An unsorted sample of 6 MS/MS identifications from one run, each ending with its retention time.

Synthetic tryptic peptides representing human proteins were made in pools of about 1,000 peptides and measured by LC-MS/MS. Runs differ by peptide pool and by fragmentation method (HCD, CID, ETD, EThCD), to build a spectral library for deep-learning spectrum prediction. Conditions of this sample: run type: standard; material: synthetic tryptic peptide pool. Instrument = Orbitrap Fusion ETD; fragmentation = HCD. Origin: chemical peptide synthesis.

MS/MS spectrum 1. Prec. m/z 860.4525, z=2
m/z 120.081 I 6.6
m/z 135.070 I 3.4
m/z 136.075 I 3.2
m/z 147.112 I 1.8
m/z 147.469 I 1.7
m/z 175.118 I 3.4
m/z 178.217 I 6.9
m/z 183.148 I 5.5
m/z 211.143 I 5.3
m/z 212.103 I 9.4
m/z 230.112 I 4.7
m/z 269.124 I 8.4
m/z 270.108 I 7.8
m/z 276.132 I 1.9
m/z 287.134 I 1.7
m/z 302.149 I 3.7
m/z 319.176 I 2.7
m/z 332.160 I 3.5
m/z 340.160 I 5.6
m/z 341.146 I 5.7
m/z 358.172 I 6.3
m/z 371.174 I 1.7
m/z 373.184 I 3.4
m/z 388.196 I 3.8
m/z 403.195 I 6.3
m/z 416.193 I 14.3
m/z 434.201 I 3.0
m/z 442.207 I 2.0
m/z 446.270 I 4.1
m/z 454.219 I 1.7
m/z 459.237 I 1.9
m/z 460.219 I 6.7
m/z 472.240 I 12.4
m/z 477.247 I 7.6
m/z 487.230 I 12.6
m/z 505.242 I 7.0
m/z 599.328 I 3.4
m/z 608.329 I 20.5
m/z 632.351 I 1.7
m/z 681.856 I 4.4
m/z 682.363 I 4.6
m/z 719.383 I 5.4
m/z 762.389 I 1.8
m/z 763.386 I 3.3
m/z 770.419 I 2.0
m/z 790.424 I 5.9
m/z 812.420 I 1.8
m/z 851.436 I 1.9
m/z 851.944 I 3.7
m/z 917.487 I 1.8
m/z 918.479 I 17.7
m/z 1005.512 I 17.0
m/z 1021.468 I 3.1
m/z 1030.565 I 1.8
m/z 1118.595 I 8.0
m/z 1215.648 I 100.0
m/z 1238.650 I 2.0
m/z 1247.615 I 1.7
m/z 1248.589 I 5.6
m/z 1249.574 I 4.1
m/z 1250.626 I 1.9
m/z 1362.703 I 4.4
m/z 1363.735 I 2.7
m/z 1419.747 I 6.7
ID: ASAAGFPLSGAASWTLGR
Match probability: 90%
Annotation: y1 at 175.118, y4 at 446.270, y5 at 632.351, y6 at 719.383, y7 at 790.424, y9 at 918.479, y10 at 1005.512, y11 at 1118.595, y12 at 1215.648, y12(2+) at 608.329, y13 at 1362.703, y13(2+) at 681.856, y14 at 1419.747, b3 at 230.112, b5 at 358.172, b6 at 505.242, y12-18(2+) at 599.328, b3-18 at 212.103, b5-18 at 340.160, b6-18 at 487.230, a6 at 477.247, p-18(2+) at 851.436, p-17(2+) at 851.944, PL-28 internal at 183.148, PL internal at 211.143, AGF internal at 276.132, SAAG internal at 287.134, GFP internal at 302.149, AGFP internal at 373.184, AASW internal at 416.193, imm(F) at 120.081, y13(2+) isotope at 682.363
Eluted at 47.3 min

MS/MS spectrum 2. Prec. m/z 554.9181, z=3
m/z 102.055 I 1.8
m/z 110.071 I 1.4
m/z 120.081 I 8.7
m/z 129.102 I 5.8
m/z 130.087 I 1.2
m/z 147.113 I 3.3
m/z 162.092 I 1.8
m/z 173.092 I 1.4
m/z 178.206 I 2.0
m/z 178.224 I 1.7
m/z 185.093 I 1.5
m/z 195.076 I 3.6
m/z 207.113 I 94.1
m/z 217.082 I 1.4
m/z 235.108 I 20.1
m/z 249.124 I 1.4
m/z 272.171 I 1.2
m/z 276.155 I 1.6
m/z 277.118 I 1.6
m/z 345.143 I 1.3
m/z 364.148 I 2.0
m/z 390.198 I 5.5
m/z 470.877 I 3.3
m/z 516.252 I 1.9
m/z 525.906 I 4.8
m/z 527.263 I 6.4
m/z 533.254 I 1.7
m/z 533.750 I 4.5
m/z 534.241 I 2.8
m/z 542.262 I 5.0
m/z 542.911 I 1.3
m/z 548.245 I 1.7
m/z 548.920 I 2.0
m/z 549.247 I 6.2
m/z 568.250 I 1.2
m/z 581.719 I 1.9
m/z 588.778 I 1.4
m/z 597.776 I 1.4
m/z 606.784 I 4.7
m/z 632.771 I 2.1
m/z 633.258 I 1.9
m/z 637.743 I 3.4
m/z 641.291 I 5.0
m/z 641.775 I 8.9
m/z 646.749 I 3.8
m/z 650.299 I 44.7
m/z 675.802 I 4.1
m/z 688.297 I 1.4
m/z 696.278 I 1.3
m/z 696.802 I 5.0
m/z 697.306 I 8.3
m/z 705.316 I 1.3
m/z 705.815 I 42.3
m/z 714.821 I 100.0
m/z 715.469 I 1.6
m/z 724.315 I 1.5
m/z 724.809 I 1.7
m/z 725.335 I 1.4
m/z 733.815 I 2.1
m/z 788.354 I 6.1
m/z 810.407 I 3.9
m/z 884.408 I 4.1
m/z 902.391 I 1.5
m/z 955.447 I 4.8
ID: SFESEQANKDHNEK
Match probability: 99%
Annotation: y1 at 147.113, y2 at 276.155, y3 at 390.198, y9(2+) at 542.262, y10(2+) at 606.784, y11(2+) at 650.299, y12(2+) at 714.821, y13(2+) at 788.354, y13(3+) at 525.906, b2 at 235.108, b3 at 364.148, y1-18 at 129.102, y1-17 at 130.087, y9-18(2+) at 533.254, y9-17(2+) at 533.750, y10-18(2+) at 597.776, y11-18(2+) at 641.291, y12-18(2+) at 705.815, a2 at 207.113, ES internal at 217.082, FE-28 internal at 249.124, FE internal at 277.118, SEQ internal at 345.143, imm(E) at 102.055, imm(H) at 110.071, imm(F) at 120.081
Eluted at 11.5 min

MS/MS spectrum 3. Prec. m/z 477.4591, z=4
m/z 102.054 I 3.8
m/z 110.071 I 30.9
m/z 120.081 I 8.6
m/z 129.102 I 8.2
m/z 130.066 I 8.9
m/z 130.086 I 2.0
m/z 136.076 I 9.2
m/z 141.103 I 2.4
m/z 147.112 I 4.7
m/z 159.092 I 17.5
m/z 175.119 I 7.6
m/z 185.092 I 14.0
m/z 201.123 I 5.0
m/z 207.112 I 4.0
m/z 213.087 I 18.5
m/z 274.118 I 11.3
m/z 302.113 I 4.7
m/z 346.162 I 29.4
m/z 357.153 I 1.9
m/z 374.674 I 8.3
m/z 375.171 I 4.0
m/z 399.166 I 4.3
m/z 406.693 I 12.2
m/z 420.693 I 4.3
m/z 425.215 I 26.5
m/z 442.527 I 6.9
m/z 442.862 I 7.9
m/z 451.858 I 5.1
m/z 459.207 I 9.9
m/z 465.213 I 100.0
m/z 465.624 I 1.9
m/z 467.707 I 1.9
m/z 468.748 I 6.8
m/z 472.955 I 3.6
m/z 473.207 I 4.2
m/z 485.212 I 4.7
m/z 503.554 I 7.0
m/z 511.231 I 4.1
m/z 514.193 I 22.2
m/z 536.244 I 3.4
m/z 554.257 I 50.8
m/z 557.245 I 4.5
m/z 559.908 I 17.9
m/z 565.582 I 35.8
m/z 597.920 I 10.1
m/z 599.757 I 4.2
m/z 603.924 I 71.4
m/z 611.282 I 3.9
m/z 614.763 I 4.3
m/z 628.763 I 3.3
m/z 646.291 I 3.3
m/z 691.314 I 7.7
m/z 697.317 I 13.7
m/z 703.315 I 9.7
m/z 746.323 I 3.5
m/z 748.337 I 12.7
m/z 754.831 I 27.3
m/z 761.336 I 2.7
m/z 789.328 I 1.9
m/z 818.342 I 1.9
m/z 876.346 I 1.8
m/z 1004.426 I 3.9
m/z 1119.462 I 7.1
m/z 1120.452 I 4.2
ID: PDWDSRESWGHESYR
Match probability: 99%
Annotation: y1 at 175.119, y3 at 425.215, y4 at 554.257, y5 at 691.314, y5(2+) at 346.162, y6 at 748.337, y6(2+) at 374.674, y7(2+) at 467.707, y8(2+) at 511.231, y11(2+) at 697.317, y11(3+) at 465.213, y12(2+) at 754.831, y12(3+) at 503.554, y13(3+) at 565.582, y14(3+) at 603.924, b2 at 213.087, b3 at 399.166, b4 at 514.193, b11(3+) at 451.858, y4-18 at 536.244, y8-17 at 1004.426, y12-17(2+) at 746.323, a2 at 185.092, p-18(4+) at 472.955, SW internal at 274.118, DW internal at 302.113, imm(E) at 102.054, imm(H) at 110.071, imm(Y) at 136.076, imm(W) at 159.092, y6(2+) isotope at 375.171, p-18(4+) isotope at 473.207
Eluted at 27.7 min

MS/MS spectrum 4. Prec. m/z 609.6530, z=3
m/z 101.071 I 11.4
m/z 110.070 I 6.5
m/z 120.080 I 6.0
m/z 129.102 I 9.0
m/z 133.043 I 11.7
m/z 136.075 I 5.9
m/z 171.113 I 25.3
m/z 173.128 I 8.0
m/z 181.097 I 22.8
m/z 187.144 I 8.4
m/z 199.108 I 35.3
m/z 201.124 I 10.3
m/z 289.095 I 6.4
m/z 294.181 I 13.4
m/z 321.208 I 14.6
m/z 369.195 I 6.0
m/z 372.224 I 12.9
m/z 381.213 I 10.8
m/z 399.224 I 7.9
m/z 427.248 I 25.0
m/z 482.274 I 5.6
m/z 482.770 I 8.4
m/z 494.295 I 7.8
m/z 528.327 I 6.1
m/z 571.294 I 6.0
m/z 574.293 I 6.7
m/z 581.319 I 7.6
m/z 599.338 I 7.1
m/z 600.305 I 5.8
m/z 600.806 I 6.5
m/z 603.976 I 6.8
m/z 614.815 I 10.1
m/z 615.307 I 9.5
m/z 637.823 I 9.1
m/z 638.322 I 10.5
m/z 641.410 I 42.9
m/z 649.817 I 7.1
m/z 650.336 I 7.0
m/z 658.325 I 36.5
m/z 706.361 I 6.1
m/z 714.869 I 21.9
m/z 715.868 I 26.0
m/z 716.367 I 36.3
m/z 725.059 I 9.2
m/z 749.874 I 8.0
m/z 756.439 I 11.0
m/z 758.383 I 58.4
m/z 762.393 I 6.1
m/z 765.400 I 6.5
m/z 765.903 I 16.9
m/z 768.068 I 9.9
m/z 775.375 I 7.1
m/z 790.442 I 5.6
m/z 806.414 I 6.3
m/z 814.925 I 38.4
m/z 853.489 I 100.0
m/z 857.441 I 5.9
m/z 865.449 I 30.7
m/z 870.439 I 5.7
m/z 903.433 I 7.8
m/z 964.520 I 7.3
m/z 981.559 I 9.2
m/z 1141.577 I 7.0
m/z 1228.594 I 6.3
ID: PTISLSSC[+57.0215]QPDLRPAGK
Match probability: 99%
Annotation: y4 at 372.224, y5 at 528.327, y6 at 641.410, y6(2+) at 321.208, y7 at 756.439, y8 at 853.489, y8(2+) at 427.248, y10 at 1141.577, y10(2+) at 571.294, y11(2+) at 614.815, y12(2+) at 658.325, y13(2+) at 714.869, y14(2+) at 758.383, y15(2+) at 814.925, y16(2+) at 865.449, b2 at 199.108, b4 at 399.224, b6 at 599.338, y1-18 at 129.102, y9-17 at 964.520, y9-18(2+) at 482.274, y9-17(2+) at 482.770, y12-17(2+) at 649.817, y13-17(2+) at 706.361, y14-17(2+) at 749.874, y15-17(2+) at 806.414, b2-18 at 181.097, b3-18 at 294.181, b4-18 at 381.213, b5-18 at 494.295, a2 at 171.113, p-17(3+) at 603.976, IS-28 internal at 173.128, IS internal at 201.124, C[+57.0215]Q internal at 289.095, imm(Q) at 101.071, imm(C(cam)) at 133.043, y11(2+) isotope at 615.307
Eluted at 31.4 min

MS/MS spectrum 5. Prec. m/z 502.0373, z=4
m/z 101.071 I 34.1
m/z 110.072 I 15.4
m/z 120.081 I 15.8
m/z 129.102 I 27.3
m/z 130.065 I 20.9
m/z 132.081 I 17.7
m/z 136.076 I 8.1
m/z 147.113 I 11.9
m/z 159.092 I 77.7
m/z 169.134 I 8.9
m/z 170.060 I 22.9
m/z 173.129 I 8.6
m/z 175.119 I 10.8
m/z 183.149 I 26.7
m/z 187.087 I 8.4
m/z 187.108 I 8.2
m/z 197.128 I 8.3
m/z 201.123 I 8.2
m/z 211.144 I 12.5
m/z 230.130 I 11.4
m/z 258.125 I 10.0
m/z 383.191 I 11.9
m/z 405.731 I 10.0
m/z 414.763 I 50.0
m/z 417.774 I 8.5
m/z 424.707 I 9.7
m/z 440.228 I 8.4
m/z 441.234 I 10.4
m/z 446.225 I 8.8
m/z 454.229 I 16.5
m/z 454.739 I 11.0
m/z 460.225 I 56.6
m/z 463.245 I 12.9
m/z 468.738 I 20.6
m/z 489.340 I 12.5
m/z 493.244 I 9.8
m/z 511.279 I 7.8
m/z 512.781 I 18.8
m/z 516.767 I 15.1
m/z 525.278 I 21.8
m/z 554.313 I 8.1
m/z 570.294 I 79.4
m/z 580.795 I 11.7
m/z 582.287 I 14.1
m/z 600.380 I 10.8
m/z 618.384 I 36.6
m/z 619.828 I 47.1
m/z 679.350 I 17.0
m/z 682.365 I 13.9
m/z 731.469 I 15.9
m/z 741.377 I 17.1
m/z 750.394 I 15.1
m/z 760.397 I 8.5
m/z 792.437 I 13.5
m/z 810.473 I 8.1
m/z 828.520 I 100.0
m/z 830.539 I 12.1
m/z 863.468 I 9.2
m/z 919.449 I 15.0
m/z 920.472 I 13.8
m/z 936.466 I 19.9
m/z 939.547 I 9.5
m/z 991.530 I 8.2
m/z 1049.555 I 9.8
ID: WASLVHGGGALQPIETLKK
Match probability: 99%
Annotation: y1 at 147.113, y4 at 489.340, y5 at 618.384, y6 at 731.469, y7 at 828.520, y7(2+) at 414.763, b2 at 258.125, b10 at 936.466, b10(2+) at 468.738, b11 at 1049.555, b11(2+) at 525.278, y1-18 at 129.102, y5-18 at 600.380, y8-17 at 939.547, b4-18 at 440.228, b12-17(2+) at 580.795, b15-17(2+) at 750.394, a2 at 230.130, PIET internal at 441.234, PIETL internal at 554.313, imm(Q) at 101.071, imm(H) at 110.072, imm(W) at 159.092
Eluted at 36.8 min

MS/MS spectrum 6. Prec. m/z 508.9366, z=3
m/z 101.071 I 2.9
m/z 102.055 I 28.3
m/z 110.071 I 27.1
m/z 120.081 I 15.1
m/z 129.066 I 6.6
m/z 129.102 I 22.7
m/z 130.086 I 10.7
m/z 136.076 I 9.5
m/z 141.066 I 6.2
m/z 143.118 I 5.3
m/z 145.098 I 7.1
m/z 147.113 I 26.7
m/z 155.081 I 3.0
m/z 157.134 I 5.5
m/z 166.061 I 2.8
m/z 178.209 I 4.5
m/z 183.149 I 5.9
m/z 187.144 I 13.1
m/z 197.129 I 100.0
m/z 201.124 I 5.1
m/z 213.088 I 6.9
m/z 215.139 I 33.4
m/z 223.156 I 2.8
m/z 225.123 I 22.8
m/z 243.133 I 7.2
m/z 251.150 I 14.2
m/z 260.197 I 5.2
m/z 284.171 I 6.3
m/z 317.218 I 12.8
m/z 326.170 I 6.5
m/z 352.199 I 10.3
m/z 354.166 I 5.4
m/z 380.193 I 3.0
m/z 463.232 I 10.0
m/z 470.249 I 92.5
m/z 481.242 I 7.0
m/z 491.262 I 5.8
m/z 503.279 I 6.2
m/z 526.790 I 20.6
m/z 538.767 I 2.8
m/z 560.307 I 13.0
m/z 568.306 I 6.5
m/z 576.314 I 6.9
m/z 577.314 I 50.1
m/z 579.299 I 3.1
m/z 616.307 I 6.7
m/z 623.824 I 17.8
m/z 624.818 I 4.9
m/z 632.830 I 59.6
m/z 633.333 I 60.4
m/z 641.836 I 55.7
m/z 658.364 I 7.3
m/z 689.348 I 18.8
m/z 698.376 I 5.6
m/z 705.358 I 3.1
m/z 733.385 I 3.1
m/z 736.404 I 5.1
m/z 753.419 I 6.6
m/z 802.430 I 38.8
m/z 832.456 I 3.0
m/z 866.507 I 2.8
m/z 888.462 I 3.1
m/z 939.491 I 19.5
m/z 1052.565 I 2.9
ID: ELETIHLENEGLK
Match probability: 99%
Annotation: y1 at 147.113, y2 at 260.197, y3 at 317.218, y5 at 560.307, y6 at 689.348, y7 at 802.430, y8 at 939.491, y8(2+) at 470.249, y9 at 1052.565, y9(2+) at 526.790, y10(2+) at 577.314, y11(2+) at 641.836, y12(2+) at 698.376, b2 at 243.133, y1-18 at 129.102, y1-17 at 130.086, y11-18(2+) at 632.830, b2-18 at 225.123, b3-18 at 354.166, b6-18 at 705.358, a1 at 102.055, a2 at 215.139, IH-28 internal at 223.156, IH internal at 251.150, TIH internal at 352.199, HLE internal at 380.193, ETIH internal at 481.242, imm(H) at 110.071, y11-18(2+) isotope at 633.333
Eluted at 33.4 min